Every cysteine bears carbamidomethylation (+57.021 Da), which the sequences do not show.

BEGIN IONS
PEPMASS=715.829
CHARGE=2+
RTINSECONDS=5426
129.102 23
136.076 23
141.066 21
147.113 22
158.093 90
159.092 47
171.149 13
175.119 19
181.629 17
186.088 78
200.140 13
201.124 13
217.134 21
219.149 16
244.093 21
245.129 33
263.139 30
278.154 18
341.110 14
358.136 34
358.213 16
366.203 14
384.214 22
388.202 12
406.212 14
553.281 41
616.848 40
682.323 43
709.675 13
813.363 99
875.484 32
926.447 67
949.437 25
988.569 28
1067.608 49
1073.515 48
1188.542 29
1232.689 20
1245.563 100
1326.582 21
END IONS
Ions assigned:
- y1 +K, 147.113
- y2 +M, 278.154
- y3 +Q, 406.212
- y4 +F, 553.281
- y5 +E, 682.323
- y6 +M, 813.363
- y7 +L, 926.447
- y8 +F, 1073.515
- y9 +D, 1188.542
- y10 +G, 1245.563
- b2 +NA, 186.088
- b4 +GD, 358.136
- y1-H2O, 129.102
- y3-H2O, 388.202
- b4-NH3, 341.110
- a2, 158.093
- int AGD, 244.093
Rank 1: NAGDFLMEFQMK
Probability correct: 99%
Modified residues: none | Share of listed intensity explained: 58% | Backbone bonds with an ion: 10 of 11 | Protein: Poly(A) RNA polymerase, mitochondrial (LOC100759832, A0A8C2MDN0) | Residues: 264-275 | Order not fixed by the main ion series: N1-A2

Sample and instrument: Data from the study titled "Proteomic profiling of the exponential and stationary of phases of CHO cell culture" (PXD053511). Organism of origin: Cricetulus griseus. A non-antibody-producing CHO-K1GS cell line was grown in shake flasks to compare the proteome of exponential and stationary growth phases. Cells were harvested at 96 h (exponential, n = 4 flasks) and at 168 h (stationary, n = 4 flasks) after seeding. Recorded for this sample: strain: CHO-K1GS (non-antibody producing); material: cell pellet; medium: CD FortiCHO with 4 mM L-glutamine; treatment: cycloheximide before harvest; dose: 100 µg/ml for 5 min; time: 96 h (exponential phase). The protein sample was treated with trypsin for digestion. Instrument: Orbitrap Eclipse; fragmentation: HCD.